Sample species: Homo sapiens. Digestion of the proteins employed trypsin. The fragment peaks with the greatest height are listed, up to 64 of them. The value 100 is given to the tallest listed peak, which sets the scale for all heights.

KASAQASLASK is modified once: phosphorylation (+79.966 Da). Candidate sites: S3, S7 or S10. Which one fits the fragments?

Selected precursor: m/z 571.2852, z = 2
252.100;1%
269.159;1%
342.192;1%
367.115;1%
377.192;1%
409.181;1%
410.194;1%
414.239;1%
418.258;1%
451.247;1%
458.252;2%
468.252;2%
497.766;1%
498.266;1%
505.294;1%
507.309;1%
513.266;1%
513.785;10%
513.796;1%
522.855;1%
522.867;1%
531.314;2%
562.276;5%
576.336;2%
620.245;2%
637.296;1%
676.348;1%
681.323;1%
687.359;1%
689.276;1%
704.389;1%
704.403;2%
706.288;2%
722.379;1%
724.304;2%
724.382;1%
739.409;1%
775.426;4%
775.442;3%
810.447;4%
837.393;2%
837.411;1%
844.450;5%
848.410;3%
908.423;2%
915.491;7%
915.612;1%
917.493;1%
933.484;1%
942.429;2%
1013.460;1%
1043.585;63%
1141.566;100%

The modified residue is S3: KAS(ph)AQASLASK. The site that agrees with y6 at 576.336, y7 at 704.389 and y8 at 775.426 is S3 and not S7. With the modification on S3 there is a fit to y6 at 576.336, b7 at 724.304 and y8 at 775.426; with it on S10 there is not.

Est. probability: 99%
Fragment ions: 915.49 is y10-H3PO4; 562.28 is precursor-H2O++; 844.45 is y9-H3PO4; 810.45 is b9-H3PO4; 775.43 is y8; 724.30 is b7; 706.29 is b7-H2O; 837.39 is b8; 576.34 is y6; 458.25 is y10-H3PO4++; 620.25 is b6-NH3; 468.25 is b5-H3PO4; 942.43 is y9; 908.42 is b9; 418.26 is y4; 410.19 is b8-H2O++; 704.39 is y7; 269.16 is b3-H3PO4; 739.41 is b8-H3PO4; 505.29 is y5; 1013.46 is y10; 687.36 is y7-NH3